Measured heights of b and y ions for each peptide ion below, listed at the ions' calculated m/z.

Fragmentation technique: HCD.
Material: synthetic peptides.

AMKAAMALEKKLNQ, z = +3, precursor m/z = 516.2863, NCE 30
(1074.60,17) <y(9)>
(943.56,68) <y(8)>
(872.52,85) <y(7)>
(788.42,34) <b(8)>
(759.44,203) <y(6)>
(738.41,68) <y(13)++>
(700.89,119) <b(13)++>
(675.33,237) <b(7)>
(672.89,999) <y(12)++>
(643.87,68) <b(12)++>
(630.39,169) <y(5)>
(608.84,779) <y(11)++>
(604.29,119) <b(6)>
(587.33,51) <b(11)++>
(573.32,220) <y(10)++>
(537.80,102) <y(9)++>
(502.30,102) <y(4)>
(473.25,169) <b(5)>
(472.28,85) <y(8)++>
(436.76,85) <y(7)++>
(402.22,135) <b(4)>
(380.22,34) <y(6)++>
(374.20,34) <y(3)>
(338.17,34) <b(7)++>
(331.18,34) <b(3)>
(315.70,34) <y(5)++>
(302.65,17) <b(6)++>
(261.12,102) <y(2)>
(237.13,17) <b(5)++>
(203.08,119) <b(2)>
(147.08,339) <y(1)>

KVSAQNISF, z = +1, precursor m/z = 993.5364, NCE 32
(828.46,300) <b(8)>
(766.37,70) <y(7)>
(741.43,999) <b(7)>
(628.34,470) <b(6)>
(608.30,100) <y(5)>
(386.24,120) <b(4)>
(315.20,90) <b(3)>
(253.12,90) <y(2)>
(228.17,50) <b(2)>

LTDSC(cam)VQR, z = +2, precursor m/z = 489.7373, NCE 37
(865.38,579) <y(7)>
(764.34,999) <y(6)>
(649.31,809) <y(5)>
(562.28,170) <y(4)>
(402.25,140) <y(3)>
(330.17,20) <b(3)>
(303.18,120) <y(2)>
(215.14,160) <b(2)>
(175.12,230) <y(1)>

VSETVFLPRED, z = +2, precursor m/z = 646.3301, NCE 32
(1192.58,80) <y(10)>
(1105.55,90) <y(9)>
(976.51,270) <y(8)>
(875.46,290) <y(7)>
(776.39,999) <y(6)>
(629.33,290) <y(5)>
(516.24,559) <y(4)>
(419.19,30) <y(3)>
(417.20,90) <b(4)>
(316.15,30) <b(3)>
(187.11,130) <b(2)>

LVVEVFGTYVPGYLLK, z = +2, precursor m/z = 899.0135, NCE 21
(1584.87,60) <y(14)>
(1485.80,150) <y(13)>
(1424.75,30) <b(13)>
(1356.76,250) <y(12)>
(1257.69,849) <y(11)>
(1110.62,779) <y(10)>
(1107.61,260) <b(10)>
(1053.60,260) <y(9)>
(1008.54,160) <b(9)>
(952.55,300) <y(8)>
(845.48,110) <b(8)>
(792.94,90) <y(14)++>
(789.49,340) <y(7)>
(744.43,100) <b(7)>
(743.40,30) <y(13)++>
(690.42,999) <y(6)>
(687.41,280) <b(6)>
(540.34,519) <b(5)>
(441.27,430) <b(4)>
(373.28,80) <y(3)>
(312.23,120) <b(3)>
(260.20,50) <y(2)>
(213.16,220) <b(2)>
(147.11,40) <y(1)>

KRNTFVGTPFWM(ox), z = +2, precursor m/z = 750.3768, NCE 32
(1371.65,20) <y(11)>
(1334.70,130) <b(11)>
(1148.62,789) <b(10)>
(1001.55,30) <b(9)>
(904.50,599) <b(8)>
(853.39,20) <y(7)>
(803.45,150) <b(7)>
(754.32,30) <y(6)>
(746.43,390) <b(6)>
(697.30,40) <y(5)>
(667.85,170) <b(11)++>
(647.36,140) <b(5)>
(596.25,789) <y(4)>
(574.81,160) <b(10)++>
(501.28,70) <b(9)++>
(500.29,30) <b(4)>
(499.20,90) <y(3)>
(452.75,60) <b(8)++>
(399.25,20) <b(3)>
(352.13,999) <y(2)>
(285.20,30) <b(2)>
(166.05,420) <y(1)>

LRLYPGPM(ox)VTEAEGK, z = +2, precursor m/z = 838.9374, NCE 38
(1473.74,40) <b(13)>
(1273.66,100) <b(11)>
(1131.54,60) <y(11)>
(1043.57,60) <b(9)>
(944.50,180) <b(8)>
(737.37,40) <b(13)++>
(700.41,440) <b(6)>
(634.30,140) <y(6)>
(572.81,80) <b(10)++>
(546.34,500) <b(4)>
(533.26,120) <y(5)>
(472.75,140) <b(8)++>
(404.21,260) <y(4)>
(399.24,100) <b(7)++>
(383.28,140) <b(3)>
(333.18,180) <y(3)>
(270.19,140) <b(2)>
(204.13,999) <y(2)>
(147.11,260) <y(1)>

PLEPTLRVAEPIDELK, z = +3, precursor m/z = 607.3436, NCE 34
(1560.83,10) <b(14)>
(1480.84,10) <y(13)>
(1106.62,70) <b(10)>
(1013.55,20) <y(9)>
(977.58,50) <b(9)>
(914.48,20) <y(8)>
(861.99,350) <y(15)++>
(843.45,20) <y(7)>
(805.44,539) <y(14)++>
(780.92,10) <b(14)++>
(740.92,999) <y(13)++>
(716.40,50) <b(13)++>
(714.40,180) <y(6)>
(692.40,30) <y(12)++>
(641.87,10) <y(11)++>
(617.35,20) <y(5)>
(602.34,50) <b(11)++>
(553.81,60) <b(10)++>
(504.27,100) <y(4)>
(489.29,20) <b(9)++>
(404.24,10) <b(7)++>
(389.24,110) <y(3)>
(357.71,20) <y(6)++>
(340.19,290) <b(3)>
(260.20,290) <y(2)>
(211.14,589) <b(2)>
(147.11,280) <y(1)>

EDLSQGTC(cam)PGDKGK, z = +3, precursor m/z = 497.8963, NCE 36
(919.43,210) <y(9)>
(862.41,50) <y(8)>
(761.36,150) <y(7)>
(624.31,20) <y(12)++>
(601.33,999) <y(6)>
(567.76,80) <y(11)++>
(524.25,20) <y(10)++>
(504.28,130) <y(5)>
(460.22,60) <y(9)++>
(447.26,50) <y(4)>
(381.18,120) <y(7)++>
(358.16,30) <b(3)>
(332.23,240) <y(3)>
(301.17,90) <y(6)++>
(245.08,170) <b(2)>
(204.13,140) <y(2)>
(147.11,40) <y(1)>

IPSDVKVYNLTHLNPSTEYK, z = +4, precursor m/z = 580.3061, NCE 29
(1189.58,30) <y(10)>
(1088.54,40) <y(9)>
(1054.54,20) <y(18)++>
(1011.02,30) <y(17)++>
(953.51,50) <y(16)++>
(951.48,90) <y(8)>
(940.50,20) <b(17)++>
(903.97,80) <y(15)++>
(839.93,120) <y(14)++>
(838.39,180) <y(7)>
(797.93,10) <b(14)++>
(790.39,150) <y(13)++>
(735.71,999) <y(19)+++>
(724.35,310) <y(6)>
(708.86,70) <y(12)++>
(703.36,340) <y(18)+++>
(684.37,70) <b(12)++>
(674.35,70) <y(17)+++>
(651.84,50) <y(11)++>
(636.01,120) <y(16)+++>
(602.98,40) <y(15)+++>
(595.30,30) <y(10)++>
(544.77,80) <y(9)++>
(540.27,40) <y(4)>
(532.29,10) <b(14)+++>
(512.27,10) <b(5)>
(456.58,20) <b(12)+++>
(419.70,20) <y(7)++>
(413.20,30) <b(4)>
(362.68,70) <y(6)++>
(310.18,250) <y(2)>
(211.14,70) <b(2)>
(147.11,110) <y(1)>

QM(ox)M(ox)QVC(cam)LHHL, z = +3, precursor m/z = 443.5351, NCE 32
(778.40,150) <y(6)>
(679.33,799) <y(5)>
(650.26,90) <b(5)>
(551.20,270) <b(4)>
(527.25,130) <y(8)++>
(519.30,250) <y(4)>
(423.14,410) <b(3)>
(406.22,689) <y(3)>
(340.17,270) <y(5)++>
(276.10,340) <b(2)>
(269.16,999) <y(2)>
(132.10,470) <y(1)>

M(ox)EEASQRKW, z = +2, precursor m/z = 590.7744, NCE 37
(1033.51,340) <y(8)>
(904.46,999) <y(7)>
(775.42,979) <y(6)>
(704.38,669) <y(5)>
(617.35,180) <y(4)>
(517.26,80) <y(8)++>
(489.29,150) <y(3)>
(452.74,90) <y(7)++>
(406.13,280) <b(3)>
(333.19,130) <y(2)>
(277.09,340) <b(2)>
(205.10,80) <y(1)>